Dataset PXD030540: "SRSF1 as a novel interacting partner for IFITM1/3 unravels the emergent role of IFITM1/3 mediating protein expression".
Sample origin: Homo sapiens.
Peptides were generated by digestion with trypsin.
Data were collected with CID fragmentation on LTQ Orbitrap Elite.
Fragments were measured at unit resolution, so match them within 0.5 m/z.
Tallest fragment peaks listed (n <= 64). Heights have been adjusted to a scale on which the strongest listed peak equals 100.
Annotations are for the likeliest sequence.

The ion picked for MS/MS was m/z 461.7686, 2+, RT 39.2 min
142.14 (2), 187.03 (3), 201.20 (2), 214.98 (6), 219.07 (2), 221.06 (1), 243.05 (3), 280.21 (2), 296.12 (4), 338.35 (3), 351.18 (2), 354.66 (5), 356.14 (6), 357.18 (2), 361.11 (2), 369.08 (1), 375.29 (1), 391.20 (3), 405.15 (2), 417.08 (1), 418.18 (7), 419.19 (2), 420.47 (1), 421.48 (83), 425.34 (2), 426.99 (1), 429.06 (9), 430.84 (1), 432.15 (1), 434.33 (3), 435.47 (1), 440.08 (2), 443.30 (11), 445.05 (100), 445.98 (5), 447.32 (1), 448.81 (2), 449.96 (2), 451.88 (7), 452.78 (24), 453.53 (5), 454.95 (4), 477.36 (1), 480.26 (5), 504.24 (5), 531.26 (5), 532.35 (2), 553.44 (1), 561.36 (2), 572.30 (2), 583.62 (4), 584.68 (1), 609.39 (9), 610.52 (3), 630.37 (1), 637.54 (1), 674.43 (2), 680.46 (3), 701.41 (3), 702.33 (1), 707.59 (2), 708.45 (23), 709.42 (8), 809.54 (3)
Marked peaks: y3 +AVR[+6.0201] 351.18, y4 +E 480.26, y5 +E 609.39, y6 +V 708.45, y7 +T 809.54, b4 443.30, b5 +E 572.30, b4-H2O 425.34, p-H2O^2 452.78, y5 iso1 610.52, y6 iso1 709.42
Candidates:
1. LTVEEAVR[+6.0201]: near certain, 99%
Mods: a heavy SILAC label on R8
Formula: C33[13C]6H69N11O14
Monoisotopic mass: 921.5227 Da
Bonds covered: 5 of 7
Neutral mass: 921.523 Da
Order taken from the database: A6-R8